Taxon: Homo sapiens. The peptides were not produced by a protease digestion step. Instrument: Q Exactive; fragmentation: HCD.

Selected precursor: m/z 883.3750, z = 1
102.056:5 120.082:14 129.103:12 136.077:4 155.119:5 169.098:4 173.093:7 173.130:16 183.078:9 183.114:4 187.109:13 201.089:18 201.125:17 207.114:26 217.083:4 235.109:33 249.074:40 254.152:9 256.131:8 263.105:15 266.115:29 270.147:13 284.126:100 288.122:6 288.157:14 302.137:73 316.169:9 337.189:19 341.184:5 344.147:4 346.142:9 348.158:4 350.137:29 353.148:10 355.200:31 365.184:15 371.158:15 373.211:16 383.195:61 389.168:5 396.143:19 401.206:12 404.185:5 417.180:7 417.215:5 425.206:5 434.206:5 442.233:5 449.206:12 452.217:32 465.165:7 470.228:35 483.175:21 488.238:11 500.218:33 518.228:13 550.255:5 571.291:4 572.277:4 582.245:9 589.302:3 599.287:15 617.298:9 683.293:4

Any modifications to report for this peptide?
The answer is no.

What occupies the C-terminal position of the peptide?
It is aspartate (D).

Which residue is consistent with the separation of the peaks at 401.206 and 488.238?
Delta = 87.032; match: serine (S) (residue mass 87.032).

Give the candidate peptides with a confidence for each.
- EATVSFDD, near certain, 99%

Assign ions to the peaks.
{"102.06": "a1", "120.08": "Imm-F", "173.09": "a2", "201.09": "b2", "249.07": "y2", "270.15": "internal-TVS-H2O", "288.16": "internal-TVS", "302.14": "b3", "350.14": "internal-SFD", "373.21": "a4", "383.20": "b4-H2O", "396.14": "y3", "401.21": "b4", "449.21": "internal-VSFD", "465.17": "y4-H2O", "470.23": "b5-H2O", "483.18": "y4", "488.24": "b5", "582.25": "y5", "617.30": "b6-H2O", "683.29": "y6"}

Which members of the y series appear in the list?
y2, y3, y4, y5 and y6.

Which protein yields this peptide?
RNA-binding protein FUS (FUS, P35637), residues 336 to 343; number of other genes with the same peptide: 1.

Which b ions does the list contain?
b2, b3, b4 and b5.